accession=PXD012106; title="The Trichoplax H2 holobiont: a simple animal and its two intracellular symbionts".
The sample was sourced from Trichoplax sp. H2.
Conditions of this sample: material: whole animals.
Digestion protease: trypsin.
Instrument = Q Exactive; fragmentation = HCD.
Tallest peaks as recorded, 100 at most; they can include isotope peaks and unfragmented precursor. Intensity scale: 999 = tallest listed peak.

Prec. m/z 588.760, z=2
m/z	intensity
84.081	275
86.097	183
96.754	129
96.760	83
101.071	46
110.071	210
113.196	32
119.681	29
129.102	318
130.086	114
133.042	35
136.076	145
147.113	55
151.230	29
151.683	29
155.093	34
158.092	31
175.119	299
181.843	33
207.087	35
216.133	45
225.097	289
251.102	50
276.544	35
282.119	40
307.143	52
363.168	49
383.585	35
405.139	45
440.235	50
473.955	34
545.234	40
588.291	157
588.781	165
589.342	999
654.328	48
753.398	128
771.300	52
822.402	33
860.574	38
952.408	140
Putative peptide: SHGLSC[+57.0215]EVC[+57.0215]K
Match confidence: 0.99
Chemical formula: C46H77N15O17S2 | Monoisotopic mass: 1175.5063 Da | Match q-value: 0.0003
Fragment ions: y1+ at 147.113, y2+ at 307.143, y8+ at 952.408, y9++ at 545.234, b2+ at 225.097, b3+ at 282.119, b7+ at 771.300, y1-H2O+ at 129.102, y1-NH3+ at 130.086, b2-H2O+ at 207.087, immonium K-NH3 at 84.081, immonium L/I at 86.097, immonium H at 110.071, immonium C(cam) at 133.042